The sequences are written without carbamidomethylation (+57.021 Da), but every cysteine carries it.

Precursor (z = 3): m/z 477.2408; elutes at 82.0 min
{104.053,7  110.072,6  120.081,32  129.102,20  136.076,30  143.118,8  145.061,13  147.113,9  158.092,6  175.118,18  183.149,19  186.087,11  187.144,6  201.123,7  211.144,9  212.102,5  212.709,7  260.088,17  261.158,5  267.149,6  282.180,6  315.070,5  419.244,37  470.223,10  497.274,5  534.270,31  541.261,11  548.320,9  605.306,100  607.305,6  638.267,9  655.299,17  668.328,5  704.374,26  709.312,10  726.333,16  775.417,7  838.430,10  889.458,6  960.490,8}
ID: SGDPIANAVADMLR
P(correct): 99%
Calculated monoisotopic mass: 1428.7031 Da
Mass error: -1.8 ppm
Cleavages seen: 10 of 13
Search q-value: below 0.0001
From protein: Tropomodulin-4 (Tmod4, Q9JLH8)
Location: 236-249
Protein's organism: Mus musculus
Measured neutral mass: 1428.701 Da
Order taken from the database: S1-G2, P4-I5, M12-L13
Ion assignments:
104.053  imm. M
145.061  b2
158.092  y1-NH3
175.118  y1
183.149  int(PI-CO)
186.087  int(AN)
211.144  int(PI)
260.088  b3
282.180  int(PIA)
419.244  y3
470.223  b5
534.270  y4
541.261  b6
605.306  y5
655.299  b7
704.374  y6
709.312  b8-NH3
726.333  b8
775.417  y7
889.458  y8
960.490  y9

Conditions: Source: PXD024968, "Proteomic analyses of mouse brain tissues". Sample source (organism): Mus musculus. Protease used: trypsin. Fragmentation: HCD; instrument: Q Exactive HF.